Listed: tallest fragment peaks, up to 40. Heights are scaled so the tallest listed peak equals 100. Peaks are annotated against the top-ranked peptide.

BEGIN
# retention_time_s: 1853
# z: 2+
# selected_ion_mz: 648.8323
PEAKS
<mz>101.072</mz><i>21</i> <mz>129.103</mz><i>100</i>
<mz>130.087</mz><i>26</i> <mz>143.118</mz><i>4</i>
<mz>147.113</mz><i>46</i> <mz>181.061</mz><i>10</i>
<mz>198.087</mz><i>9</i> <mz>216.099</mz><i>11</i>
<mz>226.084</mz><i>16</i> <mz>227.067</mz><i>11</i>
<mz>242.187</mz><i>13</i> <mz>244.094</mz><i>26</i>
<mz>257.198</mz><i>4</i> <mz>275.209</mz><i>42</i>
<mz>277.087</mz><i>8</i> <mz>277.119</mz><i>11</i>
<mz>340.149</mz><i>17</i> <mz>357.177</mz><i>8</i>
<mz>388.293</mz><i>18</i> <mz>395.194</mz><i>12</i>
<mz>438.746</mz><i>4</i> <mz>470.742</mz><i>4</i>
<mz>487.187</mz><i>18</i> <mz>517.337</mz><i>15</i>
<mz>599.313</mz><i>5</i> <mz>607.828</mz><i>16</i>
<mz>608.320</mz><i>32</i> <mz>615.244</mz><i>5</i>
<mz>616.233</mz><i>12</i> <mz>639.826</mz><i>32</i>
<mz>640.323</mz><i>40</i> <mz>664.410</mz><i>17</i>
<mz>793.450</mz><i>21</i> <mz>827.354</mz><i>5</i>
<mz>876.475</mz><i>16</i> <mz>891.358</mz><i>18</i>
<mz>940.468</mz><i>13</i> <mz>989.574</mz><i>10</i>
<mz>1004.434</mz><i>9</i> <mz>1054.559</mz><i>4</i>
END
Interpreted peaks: 147.113 -> y1 +K; 275.209 -> y2 +K; 388.293 -> y3 +I; 517.337 -> y4 +E; 664.410 -> y5 +F; 793.450 -> y6 +E; 470.742 -> y7++ +M[+15.9949]; 244.094 -> b2 +QD; 357.177 -> b3 +L; 129.103 -> y1-H2O; 130.087 -> y1-NH3; 257.198 -> y2-H2O; 438.746 -> y7-CH4SO++; 989.574 -> y8-CH4SO; 226.084 -> b2-H2O; 227.067 -> b2-NH3; 340.149 -> b3-NH3; 487.187 -> b4-NH3; 615.244 -> b5-H2O; 616.233 -> b5-NH3; 891.358 -> b7-H2O; 1004.434 -> b8-H2O; 101.072 -> a1; 216.099 -> a2; 639.826 -> precursor-H2O++; 640.323 -> precursor-NH3++; 242.187 -> int IK; 277.087 -> int M[+15.9949]E; 277.119 -> int EF
Putative peptide: QDLM[+15.9949]EFEIKK (confidence 99%)
Mods: oxidation on M4 | Formula: C57H93N13O19S | Calculated mass: 1295.6431 Da | Mass error: +5.3 ppm | Share of listed intensity explained: 82% | Bond coverage: 8 of 9 | Organism: Dictyostelium discoideum | Order not shown by the fragments: Q1-D2

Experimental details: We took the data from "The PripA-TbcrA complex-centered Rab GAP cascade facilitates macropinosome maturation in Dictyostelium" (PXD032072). The sample is from Dictyostelium discoideum. enzyme=trypsin. Data were collected with HCD fragmentation on Q Exactive.